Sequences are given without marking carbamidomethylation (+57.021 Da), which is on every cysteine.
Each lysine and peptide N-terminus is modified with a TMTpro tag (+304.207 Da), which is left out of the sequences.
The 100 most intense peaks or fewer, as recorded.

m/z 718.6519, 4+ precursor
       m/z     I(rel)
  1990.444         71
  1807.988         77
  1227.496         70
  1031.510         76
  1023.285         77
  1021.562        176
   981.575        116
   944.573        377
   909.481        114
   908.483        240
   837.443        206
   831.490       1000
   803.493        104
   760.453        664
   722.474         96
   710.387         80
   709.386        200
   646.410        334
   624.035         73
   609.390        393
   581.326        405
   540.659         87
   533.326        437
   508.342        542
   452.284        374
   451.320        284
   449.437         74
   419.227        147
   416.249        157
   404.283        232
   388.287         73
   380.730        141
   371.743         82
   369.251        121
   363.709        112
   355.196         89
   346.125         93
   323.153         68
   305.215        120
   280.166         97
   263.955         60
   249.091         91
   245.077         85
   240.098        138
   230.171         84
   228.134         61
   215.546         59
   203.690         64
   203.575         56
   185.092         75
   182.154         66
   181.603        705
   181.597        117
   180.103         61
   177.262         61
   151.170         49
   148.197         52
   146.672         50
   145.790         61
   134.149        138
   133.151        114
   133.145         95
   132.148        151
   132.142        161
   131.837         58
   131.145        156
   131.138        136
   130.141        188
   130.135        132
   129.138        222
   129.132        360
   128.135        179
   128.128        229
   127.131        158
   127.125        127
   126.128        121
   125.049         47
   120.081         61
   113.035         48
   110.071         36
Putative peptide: FEQQALTGDSLPSLVCVITGK, very strong
Mods: only the fixed ones
Calculated monoisotopic mass: 2870.5709 Da
Error: +2.7 ppm
Species: Mus musculus
Neutral mass: 2870.578 Da
Residues the ladder does not order: T7-V15, C16-V17
Ions assigned: 120.081 imm. F; 126.128 tag reporter; 127.125 tag reporter; 127.131 tag reporter; 128.128 tag reporter; 128.135 tag reporter; 129.132 tag reporter; 129.138 tag reporter; 130.135 tag reporter; 130.141 tag reporter; 131.138 tag reporter; 131.145 tag reporter; 132.142 tag reporter; 132.148 tag reporter; 133.145 tag reporter; 133.151 tag reporter; 134.149 tag reporter; 305.215 whole tag; 451.320 y_1; 452.284 b_1; 508.342 y_2; 581.326 b_2; 609.390 y_3; 709.386 b_3; 710.387 b_3 13C; 722.474 y_4; 837.443 b_4; 908.483 b_5; 909.481 b_5 13C; 981.575 y_6; 1021.562 b_6

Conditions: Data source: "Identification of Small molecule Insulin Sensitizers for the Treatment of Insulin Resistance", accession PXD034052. The analysed material came from Mus musculus. The sample: multiplex: pooled TMTpro-16plex channels of mixed experimental conditions. The digestion used trypsin. For these measurements the instrument was Orbitrap Eclipse and fragmentation was done by HCD.